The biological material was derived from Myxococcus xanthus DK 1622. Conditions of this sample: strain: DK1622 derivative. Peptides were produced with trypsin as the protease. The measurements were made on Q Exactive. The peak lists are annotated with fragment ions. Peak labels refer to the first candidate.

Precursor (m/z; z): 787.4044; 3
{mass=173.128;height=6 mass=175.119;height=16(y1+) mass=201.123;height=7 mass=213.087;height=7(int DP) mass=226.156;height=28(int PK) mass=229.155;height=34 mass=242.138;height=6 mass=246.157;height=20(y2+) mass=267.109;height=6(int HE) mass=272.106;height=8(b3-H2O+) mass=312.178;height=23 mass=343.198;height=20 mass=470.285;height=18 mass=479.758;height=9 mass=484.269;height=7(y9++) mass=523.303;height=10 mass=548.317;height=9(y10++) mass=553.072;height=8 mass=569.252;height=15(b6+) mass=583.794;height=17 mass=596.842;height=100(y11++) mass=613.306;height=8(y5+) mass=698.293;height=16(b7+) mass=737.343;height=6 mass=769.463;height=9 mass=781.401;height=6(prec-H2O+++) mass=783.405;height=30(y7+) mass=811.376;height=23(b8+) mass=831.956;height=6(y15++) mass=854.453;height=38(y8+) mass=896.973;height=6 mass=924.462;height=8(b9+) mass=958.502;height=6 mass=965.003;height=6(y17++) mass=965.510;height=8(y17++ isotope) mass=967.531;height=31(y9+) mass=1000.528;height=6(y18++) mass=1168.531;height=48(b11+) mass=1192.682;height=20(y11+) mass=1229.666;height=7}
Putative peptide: ASMAAHELLEDPKLAGLHTEAR, very strong
Molecular formula: C101H166N30O33S
Monoisotopic mass: 2359.1954 Da
Share of listed intensity explained: 71%
Bond coverage: 14 of 21
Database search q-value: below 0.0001
Protein match: Tetratricopeptide repeat protein (MXAN_2541, Q1D9B3)
Residues: 161-182
Species: Myxococcus xanthus
Order not fixed by the main ion series: A1-A4, E10-D11, G16-L17, H18-E20